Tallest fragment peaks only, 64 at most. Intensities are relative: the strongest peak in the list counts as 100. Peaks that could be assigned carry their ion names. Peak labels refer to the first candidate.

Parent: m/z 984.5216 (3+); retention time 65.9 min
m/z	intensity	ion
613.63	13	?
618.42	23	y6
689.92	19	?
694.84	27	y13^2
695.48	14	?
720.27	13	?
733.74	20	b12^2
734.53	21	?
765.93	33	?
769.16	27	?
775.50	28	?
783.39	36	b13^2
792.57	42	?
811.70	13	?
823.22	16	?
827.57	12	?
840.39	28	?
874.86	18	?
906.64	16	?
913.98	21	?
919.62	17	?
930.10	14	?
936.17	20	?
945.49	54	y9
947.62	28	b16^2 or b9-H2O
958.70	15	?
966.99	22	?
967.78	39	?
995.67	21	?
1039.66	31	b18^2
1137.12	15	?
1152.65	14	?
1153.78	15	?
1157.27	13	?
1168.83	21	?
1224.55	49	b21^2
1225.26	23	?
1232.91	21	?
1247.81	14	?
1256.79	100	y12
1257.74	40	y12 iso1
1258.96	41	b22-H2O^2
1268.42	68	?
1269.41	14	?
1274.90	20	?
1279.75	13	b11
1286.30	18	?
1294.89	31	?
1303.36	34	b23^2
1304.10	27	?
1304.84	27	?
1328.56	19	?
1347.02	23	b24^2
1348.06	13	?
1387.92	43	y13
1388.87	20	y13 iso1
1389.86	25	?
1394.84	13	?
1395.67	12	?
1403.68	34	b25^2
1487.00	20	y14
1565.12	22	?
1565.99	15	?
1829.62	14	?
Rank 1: AENVILHSTWQWVMPTLAQQLSASIK (confidence 0.99)
PTMs: none
Formula: C134H211N35O38S
Calculated monoisotopic mass: 2950.5375 Da
Precursor error: +1.9 ppm
Share of listed intensity explained: 40%
Bonds covered: 11 of 25
From protein: Carboxylic ester hydrolase (ACA1_183640, L8H9L6)
Protein's organism: Acanthamoeba castellanii

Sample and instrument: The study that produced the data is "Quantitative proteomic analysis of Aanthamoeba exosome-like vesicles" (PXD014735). Source organism: Acanthamoeba castellanii. Sample details: strain: ATCC 30010; material: extracellular vesicles from culture supernatant; medium: PYG medium (proteose peptone yeast extract glucose); extract: exosome-like vesicle protein, trypsin digest, desalted. Digestion enzyme: trypsin. Instrument: LTQ Orbitrap (fragmentation by CID). Fragment tolerance: 0.5 m/z.